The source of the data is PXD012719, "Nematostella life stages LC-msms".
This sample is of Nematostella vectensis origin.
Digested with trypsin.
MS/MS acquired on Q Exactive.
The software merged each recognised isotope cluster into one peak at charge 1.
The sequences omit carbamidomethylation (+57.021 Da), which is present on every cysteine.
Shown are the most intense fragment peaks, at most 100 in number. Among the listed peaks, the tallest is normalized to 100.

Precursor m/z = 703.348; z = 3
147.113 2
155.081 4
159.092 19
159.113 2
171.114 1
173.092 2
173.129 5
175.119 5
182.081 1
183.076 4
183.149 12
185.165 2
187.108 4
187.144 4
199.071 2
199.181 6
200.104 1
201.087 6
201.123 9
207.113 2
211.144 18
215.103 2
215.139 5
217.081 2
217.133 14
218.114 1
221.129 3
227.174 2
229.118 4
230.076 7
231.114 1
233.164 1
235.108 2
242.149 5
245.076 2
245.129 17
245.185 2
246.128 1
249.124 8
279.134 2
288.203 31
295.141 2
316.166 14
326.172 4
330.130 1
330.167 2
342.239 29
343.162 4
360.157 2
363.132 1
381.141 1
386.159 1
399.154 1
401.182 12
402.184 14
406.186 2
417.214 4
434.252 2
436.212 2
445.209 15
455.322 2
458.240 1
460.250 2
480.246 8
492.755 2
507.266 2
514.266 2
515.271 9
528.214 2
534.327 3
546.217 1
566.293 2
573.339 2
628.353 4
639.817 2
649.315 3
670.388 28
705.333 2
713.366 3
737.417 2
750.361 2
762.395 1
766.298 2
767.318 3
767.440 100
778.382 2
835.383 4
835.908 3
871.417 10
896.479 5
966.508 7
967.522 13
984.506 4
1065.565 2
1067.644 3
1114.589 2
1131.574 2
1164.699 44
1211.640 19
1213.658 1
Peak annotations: y1 = 175.12, y2 = 288.20, y4 = 460.25, y5 = 573.34, y6 = 670.39, y7 = 767.44, y8 = 896.48, y9 = 967.52, y10 = 1114.59, y11 = 1211.64, b2 = 201.09, b3 = 330.13, b2-H2O = 183.08, b4-H2O = 399.15, b5-H2O = 546.22, b7-H2O = 766.30, a2 = 173.09, internal-PFA = 316.17, internal-PFAE = 445.21, internal-PPIGD = 480.25
Best candidate: EAESFYGIPFAEPPIGDLR (very high, 99%)
Chemical formula: C98H142N22O30
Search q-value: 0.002
Measured neutral mass: 2107.022 Da
Order not shown by the fragments: E1-A2, S4-I8, G16-D17